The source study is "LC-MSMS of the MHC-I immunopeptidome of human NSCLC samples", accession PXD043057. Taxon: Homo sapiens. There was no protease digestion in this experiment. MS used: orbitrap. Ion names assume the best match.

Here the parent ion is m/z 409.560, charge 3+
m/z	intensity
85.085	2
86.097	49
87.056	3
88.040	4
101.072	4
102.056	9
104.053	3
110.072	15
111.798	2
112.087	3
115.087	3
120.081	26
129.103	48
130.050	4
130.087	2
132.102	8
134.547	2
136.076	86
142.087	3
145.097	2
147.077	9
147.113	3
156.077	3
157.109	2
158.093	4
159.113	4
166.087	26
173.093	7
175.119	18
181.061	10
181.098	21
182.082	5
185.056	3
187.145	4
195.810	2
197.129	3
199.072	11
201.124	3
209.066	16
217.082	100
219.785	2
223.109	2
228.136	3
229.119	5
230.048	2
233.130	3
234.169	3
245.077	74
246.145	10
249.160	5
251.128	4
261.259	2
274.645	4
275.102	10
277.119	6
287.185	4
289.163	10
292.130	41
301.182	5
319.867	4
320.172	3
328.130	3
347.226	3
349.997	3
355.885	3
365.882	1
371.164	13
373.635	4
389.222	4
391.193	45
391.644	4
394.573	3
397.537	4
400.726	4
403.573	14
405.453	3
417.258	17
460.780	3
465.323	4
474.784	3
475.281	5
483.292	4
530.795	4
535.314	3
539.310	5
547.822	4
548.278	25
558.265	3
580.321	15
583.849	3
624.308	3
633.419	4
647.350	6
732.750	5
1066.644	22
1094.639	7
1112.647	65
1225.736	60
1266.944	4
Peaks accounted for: 87.06: imm. N; 102.06: imm. E; 112.09: imm. R-NH3; 136.08: imm. Y; 157.11: y_1-H2O+; 158.09: y_1-NH3+; 175.12: y_1+; 274.65: b_4++; 289.16: y_2+; 320.17: b_2+; 417.26: y_3+; 548.28: b_4+; 580.32: y_4+; 647.35: b_5+
Proposed sequence: YRVEVYKNR (confidence 99%)
PTMs: none
Chemical formula: C55H87N17O15
Calculated mass: 1225.6568 Da
Source protein: DNA mismatch repair protein Msh2 (MSH2, P43246)
Location: 98-106
Neutral mass: 1225.658 Da
Order not fixed by the main ion series: Y1-R2, V3-E4